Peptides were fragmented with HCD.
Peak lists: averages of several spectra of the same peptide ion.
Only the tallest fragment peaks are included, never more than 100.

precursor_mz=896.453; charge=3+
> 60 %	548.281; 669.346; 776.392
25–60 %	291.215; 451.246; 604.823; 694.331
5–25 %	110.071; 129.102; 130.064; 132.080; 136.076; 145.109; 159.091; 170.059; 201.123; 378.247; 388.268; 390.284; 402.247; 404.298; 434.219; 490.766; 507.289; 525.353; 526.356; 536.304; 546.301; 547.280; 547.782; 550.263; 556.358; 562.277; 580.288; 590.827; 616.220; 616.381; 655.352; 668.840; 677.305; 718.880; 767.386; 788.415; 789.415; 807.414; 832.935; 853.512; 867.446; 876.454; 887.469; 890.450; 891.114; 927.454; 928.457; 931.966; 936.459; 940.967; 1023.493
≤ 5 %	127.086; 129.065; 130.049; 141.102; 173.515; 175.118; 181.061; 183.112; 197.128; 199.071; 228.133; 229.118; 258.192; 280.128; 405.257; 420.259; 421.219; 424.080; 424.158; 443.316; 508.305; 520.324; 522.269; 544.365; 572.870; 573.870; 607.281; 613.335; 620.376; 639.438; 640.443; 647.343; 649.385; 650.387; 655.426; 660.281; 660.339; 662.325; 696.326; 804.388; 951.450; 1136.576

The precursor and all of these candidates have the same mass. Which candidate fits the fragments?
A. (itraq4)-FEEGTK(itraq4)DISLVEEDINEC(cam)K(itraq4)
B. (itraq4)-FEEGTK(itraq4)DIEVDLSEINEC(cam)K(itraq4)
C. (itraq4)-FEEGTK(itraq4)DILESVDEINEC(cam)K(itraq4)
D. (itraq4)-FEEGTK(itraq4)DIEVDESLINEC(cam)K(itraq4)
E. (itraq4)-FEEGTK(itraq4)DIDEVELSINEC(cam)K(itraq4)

Choice B ((itraq4)-FEEGTK(itraq4)DIEVDLSEINEC(cam)K(itraq4)).

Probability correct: 0.99
Labelled peaks: tag ion 145.109 | int(LS-H2O) 183.112 | int(LS) 201.123 | int(IN) 228.133 | int(DI) 229.118 | y1 291.215 | b2 421.219 | y2-NH3 434.219 | y2 451.246 | b6 2+ 490.766 | a3 522.269 | int(GTK(itraq4)D) 546.301 | b7 2+ 548.281 | b3 550.263 | y3-H2O 562.277 | y3 580.288 | b8 2+ 604.823 | b4 607.281 | b9-H2O 2+ 660.339 | b9 2+ 669.346 | y4-NH3 677.305 | y4 694.331 | b10 2+ 718.880 | b11-H2O 2+ 767.386 | b11 2+ 776.392 | y5 807.414 | b12 2+ 832.935 | b13-H2O 2+ 867.446 | b13 2+ 876.454 | parent-H2O 3+ 890.450 | b14-H2O 2+ 931.966 | y6 936.459 | b14 2+ 940.967 | y7 1023.493 | y8 1136.576